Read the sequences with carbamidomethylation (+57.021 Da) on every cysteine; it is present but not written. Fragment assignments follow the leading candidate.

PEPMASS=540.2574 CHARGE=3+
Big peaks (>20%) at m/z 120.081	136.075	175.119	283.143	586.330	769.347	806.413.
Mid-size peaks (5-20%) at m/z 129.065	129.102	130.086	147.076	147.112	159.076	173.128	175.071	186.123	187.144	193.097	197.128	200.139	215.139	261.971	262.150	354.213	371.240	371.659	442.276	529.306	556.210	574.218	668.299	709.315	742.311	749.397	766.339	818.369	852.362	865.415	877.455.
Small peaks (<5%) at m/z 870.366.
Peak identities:
- int. AG, 129.065
- Y immonium, 136.075
- a2, 147.076
- int. SA, 159.076
- b2, 175.071
- y1, 175.119
- y3++, 186.123
- int. PV, 197.128
- y3-NH3, 354.213
- y3, 371.240
- y4, 442.276
- y5, 529.306
- b9-H2O, 556.210
- b9, 574.218
- y6, 586.330
- b11, 742.311
- y7, 749.397
- y8, 806.413
- b13-H2O, 852.362
- b13, 870.366
- y9, 877.455
Ranking:
1. SSGGGGGGGPAAGYGSAPVR | 99%
Calculated monoisotopic mass: 1617.7495 Da | Matched intensity: 61% | Cleavages seen: 10 of 19 | Measured neutral mass: 1617.750 Da | Residues the ladder does not order: P10-A11, P18-V19

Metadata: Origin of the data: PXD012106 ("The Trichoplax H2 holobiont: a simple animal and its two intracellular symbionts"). Sample: Trichoplax sp. H2. Experimental condition: material: whole animals. Proteolysis: trypsin. Setup: Q Exactive, HCD.